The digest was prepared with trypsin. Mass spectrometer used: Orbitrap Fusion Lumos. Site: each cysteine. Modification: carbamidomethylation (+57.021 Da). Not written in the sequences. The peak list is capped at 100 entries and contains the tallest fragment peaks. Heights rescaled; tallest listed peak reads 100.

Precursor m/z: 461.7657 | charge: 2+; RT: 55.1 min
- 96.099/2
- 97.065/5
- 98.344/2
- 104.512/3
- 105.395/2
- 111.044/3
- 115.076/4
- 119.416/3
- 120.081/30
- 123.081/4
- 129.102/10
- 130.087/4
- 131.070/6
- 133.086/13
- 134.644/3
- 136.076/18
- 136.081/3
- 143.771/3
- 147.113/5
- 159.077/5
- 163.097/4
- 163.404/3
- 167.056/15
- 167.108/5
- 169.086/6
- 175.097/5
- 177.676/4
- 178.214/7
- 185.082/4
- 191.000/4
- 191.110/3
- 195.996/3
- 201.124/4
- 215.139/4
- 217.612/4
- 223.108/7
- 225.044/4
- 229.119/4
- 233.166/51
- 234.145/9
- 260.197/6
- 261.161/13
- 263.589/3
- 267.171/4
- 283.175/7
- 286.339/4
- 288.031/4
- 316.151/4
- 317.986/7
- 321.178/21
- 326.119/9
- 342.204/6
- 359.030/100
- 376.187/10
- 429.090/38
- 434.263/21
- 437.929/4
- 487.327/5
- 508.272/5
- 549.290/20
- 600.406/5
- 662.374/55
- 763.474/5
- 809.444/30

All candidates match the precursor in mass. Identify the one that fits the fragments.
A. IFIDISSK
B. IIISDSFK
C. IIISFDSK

Answer: A

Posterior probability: 0.95
Peak identities: 147.113 is y1, 234.145 is y2, 321.178 is y3, 434.263 is y4, 549.290 is y5, 662.374 is y6, 809.444 is y7, 261.161 is b2, 129.102 is y1-H2O, 130.087 is y1-NH3, 233.166 is a2, 316.151 is int DIS, 342.204 is int IDI, 376.187 is int FID, 120.081 is F immonium